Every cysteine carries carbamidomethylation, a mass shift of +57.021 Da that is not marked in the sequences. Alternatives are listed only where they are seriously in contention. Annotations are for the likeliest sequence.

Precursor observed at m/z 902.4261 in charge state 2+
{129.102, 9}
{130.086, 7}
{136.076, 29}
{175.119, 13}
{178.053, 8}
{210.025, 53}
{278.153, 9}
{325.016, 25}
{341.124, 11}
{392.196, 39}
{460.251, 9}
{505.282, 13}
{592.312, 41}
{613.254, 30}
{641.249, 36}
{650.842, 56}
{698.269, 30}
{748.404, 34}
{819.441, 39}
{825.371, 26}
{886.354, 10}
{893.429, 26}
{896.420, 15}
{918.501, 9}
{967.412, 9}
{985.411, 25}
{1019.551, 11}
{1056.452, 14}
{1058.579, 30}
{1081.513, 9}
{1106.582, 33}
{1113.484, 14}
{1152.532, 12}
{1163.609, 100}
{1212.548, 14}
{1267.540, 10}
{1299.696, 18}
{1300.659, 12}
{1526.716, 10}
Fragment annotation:
mz,ion
278.153,y2 +MK
392.196,y4 +GG
505.282,y5 +L
592.312,y6 +S
748.404,y8 +GV
819.441,y9 +A
918.501,y10 +V
1019.551,y11 +T
1106.582,y12 +S
1163.609,y13 +G
1300.659,y14 +H
650.842,y14(2+)
341.124,b3 +WN(-nh3)G
641.249,b5 +YH
698.269,b6 +G
886.354,b8 +ST
985.411,b9 +V
1056.452,b10 +A
1113.484,b11 +G
1212.548,b12 +V
1526.716,b16
129.102,y1-H2O
130.086,y1-NH3
967.412,b9-H2O
613.254,a5
893.429,precursor-H2O(2+)
136.076,Y immonium
Suggested sequence: WN(-nh3)GYHGSTVAGVSLGGMK, probability 70%
Measured neutral mass: 1802.838 Da

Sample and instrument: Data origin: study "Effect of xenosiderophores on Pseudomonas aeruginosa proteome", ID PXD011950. Taxon: Pseudomonas aeruginosa PAO1. Recorded for this sample: strain: PAO1; material: cell lysate; medium: iron-starvation medium. The proteins were cleaved with trypsin. For these measurements the instrument was Q Exactive.